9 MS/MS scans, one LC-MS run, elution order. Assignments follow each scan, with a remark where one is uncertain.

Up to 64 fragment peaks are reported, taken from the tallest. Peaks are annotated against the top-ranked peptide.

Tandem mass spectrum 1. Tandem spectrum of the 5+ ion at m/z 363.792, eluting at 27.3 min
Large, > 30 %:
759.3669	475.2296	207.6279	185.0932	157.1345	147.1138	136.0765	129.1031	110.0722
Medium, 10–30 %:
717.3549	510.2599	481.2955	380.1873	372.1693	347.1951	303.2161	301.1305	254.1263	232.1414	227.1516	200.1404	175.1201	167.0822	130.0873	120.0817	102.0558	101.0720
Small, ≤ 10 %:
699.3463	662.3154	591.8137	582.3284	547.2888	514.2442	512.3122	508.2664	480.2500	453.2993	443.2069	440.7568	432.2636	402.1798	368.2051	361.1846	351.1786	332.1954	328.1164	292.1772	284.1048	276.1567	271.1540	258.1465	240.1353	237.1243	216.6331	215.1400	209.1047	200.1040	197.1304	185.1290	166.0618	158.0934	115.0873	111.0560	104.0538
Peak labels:
101.0720 → imm. Q
102.0558 → imm. E
110.0722 → imm. H
136.0765 → imm. Y
158.0934 → y1-NH3
175.1201 → y1
207.6279 → y3-H2O(2+)
216.6331 → y3(2+)
237.1243 → a2
303.2161 → y2
328.1164 → internal-PDD
351.1786 → internal-HAAA
372.1693 → internal-YHA
380.1873 → y6(2+)
402.1798 → b3
432.2636 → y3
443.2069 → internal-YHAA
547.2888 → y4
591.8137 → y10-NH3(2+)
662.3154 → y5
759.3669 → y6
Possible sequences:
1. TYHAAAQIAKPDDEKR selected as M+1 90%
Molecular formula: C78H124N24O26 | Theoretical neutral mass: 1812.9119 Da | Share of listed intensity explained: 35%

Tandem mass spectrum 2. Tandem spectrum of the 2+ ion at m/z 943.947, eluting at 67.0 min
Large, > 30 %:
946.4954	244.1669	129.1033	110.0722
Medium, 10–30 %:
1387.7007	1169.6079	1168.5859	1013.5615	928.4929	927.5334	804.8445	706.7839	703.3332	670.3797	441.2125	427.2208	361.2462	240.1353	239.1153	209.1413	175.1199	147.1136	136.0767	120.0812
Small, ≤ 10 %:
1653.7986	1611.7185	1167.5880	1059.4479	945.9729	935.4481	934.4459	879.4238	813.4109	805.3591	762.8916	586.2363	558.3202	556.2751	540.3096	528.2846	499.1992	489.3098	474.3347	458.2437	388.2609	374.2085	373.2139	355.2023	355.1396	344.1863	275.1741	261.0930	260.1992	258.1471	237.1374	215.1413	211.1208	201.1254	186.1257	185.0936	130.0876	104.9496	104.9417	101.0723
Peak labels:
110.0722 → imm. H
129.1033 → y1-H2O
130.0876 → y1-NH3
147.1136 → y1
260.1992 → y2
261.0930 → b2
361.2462 → y3
474.3347 → y4
499.1992 → b4
528.2846 → y9(2+)
586.2363 → b5
706.7839 → b12(2+)
762.8916 → y13(2+)
804.8445 → b14-H2O(2+)
813.4109 → y14(2+)
934.4459 → parent-H2O(2+)
1059.4479 → b9
1169.6079 → y10
1387.7007 → y12
Possible sequences:
1. METHSMNIDTHDITIK selected as M+1 99%
Molecular formula: C78H128N22O28S2 | Theoretical neutral mass: 1884.8710 Da | Share of listed intensity explained: 30%

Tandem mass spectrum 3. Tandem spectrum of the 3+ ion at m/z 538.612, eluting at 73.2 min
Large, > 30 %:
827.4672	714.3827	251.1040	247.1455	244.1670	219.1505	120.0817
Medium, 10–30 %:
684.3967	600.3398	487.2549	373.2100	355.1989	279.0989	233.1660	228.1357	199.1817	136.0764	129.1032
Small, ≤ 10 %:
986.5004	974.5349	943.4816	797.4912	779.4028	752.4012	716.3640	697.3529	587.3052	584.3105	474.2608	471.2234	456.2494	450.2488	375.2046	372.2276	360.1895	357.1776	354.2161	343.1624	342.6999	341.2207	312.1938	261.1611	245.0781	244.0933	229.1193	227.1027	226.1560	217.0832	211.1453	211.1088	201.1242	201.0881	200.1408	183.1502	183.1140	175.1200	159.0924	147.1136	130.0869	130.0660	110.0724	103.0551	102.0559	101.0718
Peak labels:
101.0718 → imm. Q
102.0559 → imm. E
110.0724 → imm. H
120.0817 → imm. F
175.1200 → y1
199.1817 → a2
450.2488 → y3
587.3052 → y4
943.4816 → y7
Possible sequences:
1. ILDEAQNLEHFQR selected as M+1 25%
2. RAHRSTTLNAM[Oxidation]DPK 20%

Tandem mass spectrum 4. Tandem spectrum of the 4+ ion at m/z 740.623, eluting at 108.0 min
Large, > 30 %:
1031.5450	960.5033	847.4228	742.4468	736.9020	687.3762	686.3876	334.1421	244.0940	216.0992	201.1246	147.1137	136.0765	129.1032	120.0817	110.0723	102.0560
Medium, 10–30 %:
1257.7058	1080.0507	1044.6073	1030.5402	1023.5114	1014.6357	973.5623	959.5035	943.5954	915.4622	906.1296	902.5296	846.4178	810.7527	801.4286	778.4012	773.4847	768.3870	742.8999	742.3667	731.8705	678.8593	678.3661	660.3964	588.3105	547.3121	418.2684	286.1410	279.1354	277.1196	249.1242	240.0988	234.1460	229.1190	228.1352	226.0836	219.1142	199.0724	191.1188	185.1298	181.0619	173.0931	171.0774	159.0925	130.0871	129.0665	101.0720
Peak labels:
101.0720 → imm. Q
102.0560 → imm. E
110.0723 → imm. H
129.1032 → y1-H2O
130.0871 → y1-NH3
147.1137 → y1
216.0992 → a2
226.0836 → b2-H2O
234.1460 → y2
244.0940 → b2
778.4012 → y7
810.7527 → y22(3+)
915.4622 → y8
1023.5114 → y18(2+)
1080.0507 → y19(2+)
Possible sequences:
1. NEDGLATVLSHELSHQLAQHSSEQLSK selected as M+1 90%
Molecular formula: C124H200N38O46 | Theoretical neutral mass: 2957.4479 Da | Share of listed intensity explained: 26%

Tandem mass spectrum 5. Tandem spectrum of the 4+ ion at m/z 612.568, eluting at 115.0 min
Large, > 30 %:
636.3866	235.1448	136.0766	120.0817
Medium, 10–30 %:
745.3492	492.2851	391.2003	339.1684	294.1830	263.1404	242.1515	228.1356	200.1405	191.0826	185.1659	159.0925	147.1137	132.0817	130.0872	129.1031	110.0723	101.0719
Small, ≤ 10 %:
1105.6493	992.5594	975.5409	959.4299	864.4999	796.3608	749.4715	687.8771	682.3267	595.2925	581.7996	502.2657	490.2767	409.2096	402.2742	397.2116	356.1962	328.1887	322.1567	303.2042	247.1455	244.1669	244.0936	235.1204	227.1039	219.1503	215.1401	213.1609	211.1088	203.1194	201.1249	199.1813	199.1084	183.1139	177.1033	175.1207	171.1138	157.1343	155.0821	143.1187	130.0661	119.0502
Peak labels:
110.0723 → imm. H
120.0817 → imm. F
129.1031 → y1-H2O
130.0872 → y1-NH3
136.0766 → imm. Y
143.1187 → internal-GL-CO
147.1137 → y1
155.0821 → internal-PG
159.0925 → imm. W
171.1138 → internal-GL
185.1659 → a2
200.1405 → internal-IN-CO
213.1609 → b2
228.1356 → internal-IN
294.1830 → y2
328.1887 → b3
391.2003 → y3-H2O
397.2116 → internal-PGLE
409.2096 → y3
595.2925 → y4
682.3267 → y5
687.8771 → b13(2+)
796.3608 → y6
959.4299 → y7
Possible sequences:
1. LVDINHSKPGLEAIYNSWDFK selected as M+1 50%
2. IVDINHSKPGLEAIYNSWDFK selected as M+1 50%

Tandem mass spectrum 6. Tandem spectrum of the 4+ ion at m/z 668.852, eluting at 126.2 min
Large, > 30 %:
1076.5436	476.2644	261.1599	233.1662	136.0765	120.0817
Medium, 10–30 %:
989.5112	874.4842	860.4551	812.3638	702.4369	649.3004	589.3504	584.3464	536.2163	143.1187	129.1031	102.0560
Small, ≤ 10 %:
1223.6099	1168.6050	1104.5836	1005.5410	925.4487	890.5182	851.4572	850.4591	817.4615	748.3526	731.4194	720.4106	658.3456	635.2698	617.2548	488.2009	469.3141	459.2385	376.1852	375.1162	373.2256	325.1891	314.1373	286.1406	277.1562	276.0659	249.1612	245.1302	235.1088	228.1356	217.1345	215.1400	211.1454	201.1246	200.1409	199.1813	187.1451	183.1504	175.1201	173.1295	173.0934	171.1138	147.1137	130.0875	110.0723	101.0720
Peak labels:
102.0560 → imm. E
120.0817 → imm. F
129.1031 → y1-H2O
130.0875 → y1-NH3
136.0765 → imm. Y
147.1137 → y1
261.1599 → y2
325.1891 → internal-PIN
373.2256 → internal-PFK
376.1852 → y3
469.3141 → b4
536.2163 → y4
584.3464 → b5
649.3004 → y5
731.4194 → b6
812.3638 → y6
860.4551 → b7
925.4487 → y7
1104.5836 → b9
Possible sequences:
1. KLNIDFEPFKPINTSLYLC[Carbamidomethyl]DNK selected as M+3 95%
Molecular formula: C122H189N29O36S | Theoretical neutral mass: 2668.3571 Da | Share of listed intensity explained: 42%

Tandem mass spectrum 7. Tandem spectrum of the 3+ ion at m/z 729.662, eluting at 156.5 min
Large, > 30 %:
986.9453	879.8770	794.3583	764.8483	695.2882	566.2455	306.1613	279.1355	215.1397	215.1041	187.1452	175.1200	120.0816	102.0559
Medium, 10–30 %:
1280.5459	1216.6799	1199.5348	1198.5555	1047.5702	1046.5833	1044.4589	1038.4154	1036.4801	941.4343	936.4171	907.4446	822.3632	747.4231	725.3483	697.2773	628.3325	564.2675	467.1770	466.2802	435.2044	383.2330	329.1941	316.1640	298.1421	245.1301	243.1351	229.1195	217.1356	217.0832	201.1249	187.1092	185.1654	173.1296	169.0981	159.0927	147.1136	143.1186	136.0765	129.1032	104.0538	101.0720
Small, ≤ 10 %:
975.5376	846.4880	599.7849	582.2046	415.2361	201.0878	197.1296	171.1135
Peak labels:
102.0559 → imm. E
104.0538 → imm. M
175.1200 → y1
187.1092 → a2
215.1041 → b2
298.1421 → b3-H2O
306.1613 → y2
435.2044 → y3
467.1770 → internal-TIDD[Cation:Na]
566.2455 → y4
695.2882 → y5
794.3583 → y6
822.3632 → y13(2+)
879.8770 → y14(2+)
907.4446 → y7
936.4171 → y15(2+)
986.9453 → y16(2+)
1036.4801 → y8
1038.4154 → b9
1044.4589 → y17(2+)
1280.5459 → b11
Possible sequences:
1. VDTIDDPEMLELVEMEMR with a sodium ion in place of a proton (+21.982 Da); the site is not settled 90%

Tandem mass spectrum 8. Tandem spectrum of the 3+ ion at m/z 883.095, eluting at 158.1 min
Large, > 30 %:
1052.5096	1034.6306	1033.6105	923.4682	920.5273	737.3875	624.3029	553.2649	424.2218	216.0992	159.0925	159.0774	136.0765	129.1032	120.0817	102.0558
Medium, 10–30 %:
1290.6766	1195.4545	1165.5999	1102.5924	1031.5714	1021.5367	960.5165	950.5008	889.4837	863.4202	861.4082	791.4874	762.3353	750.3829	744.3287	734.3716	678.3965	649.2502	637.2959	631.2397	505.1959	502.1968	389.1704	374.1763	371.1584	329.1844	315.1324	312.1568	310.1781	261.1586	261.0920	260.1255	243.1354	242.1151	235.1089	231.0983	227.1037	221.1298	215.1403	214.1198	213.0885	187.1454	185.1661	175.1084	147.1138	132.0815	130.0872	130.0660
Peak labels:
102.0558 → imm. E
120.0817 → imm. F
129.1032 → y1-H2O
130.0872 → y1-NH3
136.0765 → imm. Y
147.1138 → y1
159.0774 → b2
159.0925 → imm. W
213.0885 → internal-TE-H2O
215.1403 → internal-EI-CO
231.0983 → internal-TE
235.1089 → internal-SF
242.1151 → b3-H2O
243.1354 → internal-EI
260.1255 → b3
261.0920 → internal-EM
310.1781 → y2
315.1324 → internal-AEN
371.1584 → b4-H2O
374.1763 → internal-MEI
389.1704 → b4
424.2218 → y3
502.1968 → b5-H2O
553.2649 → y4
624.3029 → y5
631.2397 → b6-H2O
649.2502 → b6
737.3875 → y6
744.3287 → b7-H2O
762.3353 → b7
861.4082 → b8
923.4682 → y7
1052.5096 → y8
1165.5999 → y9
Possible sequences:
1. TGTEMEIVKEESFLEWLAENYK selected as M+1 99%
Molecular formula: C119H180N26O40S | Theoretical neutral mass: 2645.2571 Da | Share of listed intensity explained: 65%

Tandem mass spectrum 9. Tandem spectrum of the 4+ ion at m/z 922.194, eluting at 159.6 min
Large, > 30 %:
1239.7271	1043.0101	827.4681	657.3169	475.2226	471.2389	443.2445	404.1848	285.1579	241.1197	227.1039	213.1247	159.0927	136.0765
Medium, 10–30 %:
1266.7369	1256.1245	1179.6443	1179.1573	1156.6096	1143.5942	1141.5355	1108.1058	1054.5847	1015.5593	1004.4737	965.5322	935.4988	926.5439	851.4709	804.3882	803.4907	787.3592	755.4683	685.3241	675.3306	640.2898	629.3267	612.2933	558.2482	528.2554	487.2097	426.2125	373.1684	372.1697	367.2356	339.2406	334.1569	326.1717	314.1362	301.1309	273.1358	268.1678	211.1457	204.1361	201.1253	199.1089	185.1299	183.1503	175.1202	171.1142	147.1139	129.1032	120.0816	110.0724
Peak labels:
110.0724 → imm. H
120.0816 → imm. F
136.0765 → imm. Y
175.1202 → y1
804.3882 → y13-H2O(2+)
1004.4737 → y8
1043.0101 → y17(2+)
1141.5355 → y9
1256.1245 → y21(2+)
Possible sequences:
1. GAPEVMLDIC[Carbamidomethyl]SPESLPTNFEELLHHYTHSGFR selected as M+2 60%

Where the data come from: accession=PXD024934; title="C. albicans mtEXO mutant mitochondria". Sample: Candida albicans. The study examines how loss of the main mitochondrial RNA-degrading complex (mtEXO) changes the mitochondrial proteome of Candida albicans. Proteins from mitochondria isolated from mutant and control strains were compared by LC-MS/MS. Sample details: material: isolated mitochondria; extract: FASP trypsin digest. Digestion: trypsin. Acquired on LTQ Orbitrap Elite with HCD.